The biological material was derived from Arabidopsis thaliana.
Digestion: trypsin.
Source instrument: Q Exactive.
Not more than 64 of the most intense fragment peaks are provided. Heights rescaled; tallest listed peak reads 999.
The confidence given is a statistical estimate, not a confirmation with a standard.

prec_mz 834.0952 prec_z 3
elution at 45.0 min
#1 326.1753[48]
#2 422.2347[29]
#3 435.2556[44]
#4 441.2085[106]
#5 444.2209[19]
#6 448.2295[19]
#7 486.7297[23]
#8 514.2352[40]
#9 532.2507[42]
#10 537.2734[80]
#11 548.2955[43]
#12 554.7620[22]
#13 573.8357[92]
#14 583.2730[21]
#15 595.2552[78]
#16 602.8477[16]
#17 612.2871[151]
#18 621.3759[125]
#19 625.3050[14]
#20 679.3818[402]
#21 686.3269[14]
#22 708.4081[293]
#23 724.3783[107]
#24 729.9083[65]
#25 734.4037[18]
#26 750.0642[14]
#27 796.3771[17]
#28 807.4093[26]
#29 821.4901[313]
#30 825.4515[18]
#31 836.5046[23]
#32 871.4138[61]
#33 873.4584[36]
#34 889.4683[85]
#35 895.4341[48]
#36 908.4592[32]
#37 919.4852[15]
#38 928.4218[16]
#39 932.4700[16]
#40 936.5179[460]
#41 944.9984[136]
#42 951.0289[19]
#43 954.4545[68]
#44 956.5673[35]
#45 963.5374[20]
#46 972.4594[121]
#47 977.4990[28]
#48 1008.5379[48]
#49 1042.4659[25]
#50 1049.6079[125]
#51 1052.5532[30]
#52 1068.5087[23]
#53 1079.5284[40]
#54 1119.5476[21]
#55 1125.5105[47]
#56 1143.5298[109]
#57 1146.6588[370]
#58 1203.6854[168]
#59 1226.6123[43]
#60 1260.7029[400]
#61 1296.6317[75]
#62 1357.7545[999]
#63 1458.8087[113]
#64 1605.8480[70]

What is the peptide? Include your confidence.
GNPPVM(ox)PSVM(ox)TPGGPLDLSSVLFR [very strong]

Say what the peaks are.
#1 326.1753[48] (int PLD)
#2 422.2347[29] (?)
#3 435.2556[44] (?)
#4 441.2085[106] (?)
#5 444.2209[19] (?)
#6 448.2295[19] (b5-NH3+)
#7 486.7297[23] (?)
#8 514.2352[40] (?)
#9 532.2507[42] (int PSVM(ox)T)
#10 537.2734[80] (int PGGPLD)
#11 548.2955[43] (?)
#12 554.7620[22] (?)
#13 573.8357[92] (y10++)
#14 583.2730[21] (?)
#15 595.2552[78] (b6-NH3+)
#16 602.8477[16] (?)
#17 612.2871[151] (b6+)
#18 621.3759[125] (y5+)
#19 625.3050[14] (int PPVM(ox)PS)
#20 679.3818[402] (y13++)
#21 686.3269[14] (?)
#22 708.4081[293] (y6+)
#23 724.3783[107] (?)
#24 729.9083[65] (y14++)
#25 734.4037[18] (?)
#26 750.0642[14] (?)
#27 796.3771[17] (b8+)
#28 807.4093[26] (?)
#29 821.4901[313] (y7+)
#30 825.4515[18] (?)
#31 836.5046[23] (?)
#32 871.4138[61] (?)
#33 873.4584[36] (?)
#34 889.4683[85] (?)
#35 895.4341[48] (b9+)
#36 908.4592[32] (?)
#37 919.4852[15] (y8-NH3+)
#38 928.4218[16] (?)
#39 932.4700[16] (?)
#40 936.5179[460] (y8+)
#41 944.9984[136] (y18++)
#42 951.0289[19] (?)
#43 954.4545[68] (?)
#44 956.5673[35] (?)
#45 963.5374[20] (?)
#46 972.4594[121] (?)
#47 977.4990[28] (?)
#48 1008.5379[48] (?)
#49 1042.4659[25] (b10+)
#50 1049.6079[125] (y9+)
#51 1052.5532[30] (?)
#52 1068.5087[23] (?)
#53 1079.5284[40] (b11-CH4SO+)
#54 1119.5476[21] (?)
#55 1125.5105[47] (b11-H2O+)
#56 1143.5298[109] (b11+)
#57 1146.6588[370] (y10+)
#58 1203.6854[168] (y11+)
#59 1226.6123[43] (?)
#60 1260.7029[400] (y12+)
#61 1296.6317[75] (?)
#62 1357.7545[999] (y13+)
#63 1458.8087[113] (y14+)
#64 1605.8480[70] (y15+)

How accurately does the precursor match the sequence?
Using the theoretical m/z of 834.0907, one obtains an error of +5.4 ppm.

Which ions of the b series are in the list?
b6, b8, b9, b10 and b11.